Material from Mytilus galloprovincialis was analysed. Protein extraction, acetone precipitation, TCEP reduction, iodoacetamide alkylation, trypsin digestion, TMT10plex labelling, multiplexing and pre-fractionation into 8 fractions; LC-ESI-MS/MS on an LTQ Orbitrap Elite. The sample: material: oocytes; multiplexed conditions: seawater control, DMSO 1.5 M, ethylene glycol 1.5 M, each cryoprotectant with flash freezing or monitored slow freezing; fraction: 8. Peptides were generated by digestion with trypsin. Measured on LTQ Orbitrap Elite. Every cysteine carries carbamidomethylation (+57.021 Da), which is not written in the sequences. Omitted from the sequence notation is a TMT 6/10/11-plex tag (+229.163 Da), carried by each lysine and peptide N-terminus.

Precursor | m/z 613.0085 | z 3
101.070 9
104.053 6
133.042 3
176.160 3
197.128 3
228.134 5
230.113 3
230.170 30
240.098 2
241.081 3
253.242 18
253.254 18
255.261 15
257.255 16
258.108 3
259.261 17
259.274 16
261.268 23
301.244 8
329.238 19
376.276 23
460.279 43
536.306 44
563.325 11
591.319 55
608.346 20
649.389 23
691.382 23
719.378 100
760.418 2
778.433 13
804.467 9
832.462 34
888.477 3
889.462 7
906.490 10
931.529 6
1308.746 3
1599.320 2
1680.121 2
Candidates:
- VMMQIVQELCK 0.99
PTMs: only the fixed ones | Calculated monoisotopic mass: 1836.0077 Da | Precursor mass error: -2.2 ppm | Matched intensity: 76% | Bonds covered: 10 of 10 | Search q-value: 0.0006 | Source protein: G domain-containing protein (MGAL_10B044204, A0A8B6F405) | Protein positions: 126-136 | Neutral mass: 1836.004 Da | Order taken from the database: none
Matched peaks:
376.276 → y1+
536.306 → y2+
649.389 → y3+
778.433 → y4+
906.490 → y5+
329.238 → b1+
460.279 → b2+
591.319 → b3+
719.378 → b4+
832.462 → b5+
931.529 → b6+
760.418 → y4-H2O+
888.477 → y5-H2O+
889.462 → y5-NH3+
301.244 → a1+
563.325 → a3+
691.382 → a4+
804.467 → a5+
228.134 → internal VQ
230.113 → internal QE-CO
240.098 → internal QE-H2O
258.108 → internal QE
101.070 → immonium Q
104.053 → immonium M
133.042 → immonium C(cam)
230.170 → tag ion